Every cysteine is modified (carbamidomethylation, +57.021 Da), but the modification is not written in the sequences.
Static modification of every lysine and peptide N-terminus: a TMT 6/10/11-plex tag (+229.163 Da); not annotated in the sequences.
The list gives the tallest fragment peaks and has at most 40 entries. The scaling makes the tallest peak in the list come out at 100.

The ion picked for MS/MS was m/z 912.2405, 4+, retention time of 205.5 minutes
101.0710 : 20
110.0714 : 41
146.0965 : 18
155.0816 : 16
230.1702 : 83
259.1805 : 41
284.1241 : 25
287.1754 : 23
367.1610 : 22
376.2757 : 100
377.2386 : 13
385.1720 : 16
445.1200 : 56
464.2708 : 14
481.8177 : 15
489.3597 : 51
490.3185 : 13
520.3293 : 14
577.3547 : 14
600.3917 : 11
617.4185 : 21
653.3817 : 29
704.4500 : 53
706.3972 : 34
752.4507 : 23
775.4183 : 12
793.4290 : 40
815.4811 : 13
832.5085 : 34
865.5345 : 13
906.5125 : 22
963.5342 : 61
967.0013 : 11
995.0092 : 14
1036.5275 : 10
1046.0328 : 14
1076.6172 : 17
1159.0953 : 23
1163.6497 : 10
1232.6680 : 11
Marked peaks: 376.2757: y1 +K | 489.3597: y2 +I | 617.4185: y3 +Q | 704.4500: y4 +S | 832.5085: y5 +Q | 377.2386: b1 +F | 464.2708: b2 +S | 577.3547: b3 +L | 706.3972: b4 +E | 793.4290: b5 +S | 906.5125: b6 +L | 963.5342: b7 +G | 1076.6172: b8 +I | 1163.6497: b9 +S | 995.0092: b17^2+ | 1159.0953: b20^2+ +TVQ | 600.3917: y3-NH3 | 815.4811: y5-NH3 | 775.4183: b5-H2O | 1232.6680: b10-H2O | 1036.5275: b18-H2O^2+ | 155.0816: PG internal | 284.1241: PGE internal | 385.1720: PGET internal | 101.0710: imm Q | 110.0714: imm H | 230.1702: whole tag
Possible identities: {"FSLESLGISSLQTSDHGTVQPGETIQSQIK": 0.99}
Modifications: only the fixed ones
Monoisotopic mass: 3644.9303 Da
Error: +0.7 ppm
Cleavages seen: 16 of 29
Order not fixed by the main ion series: S10-G17, T18-Q20, P21-I25

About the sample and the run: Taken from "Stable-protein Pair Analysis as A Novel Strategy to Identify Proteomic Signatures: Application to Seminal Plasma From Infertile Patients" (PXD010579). Material from Homo sapiens was analysed. Recorded for this sample: material: seminal plasma. Proteolysis was carried out with trypsin. Note that the data were acquired on LTQ Orbitrap Velos with HCD fragmentation.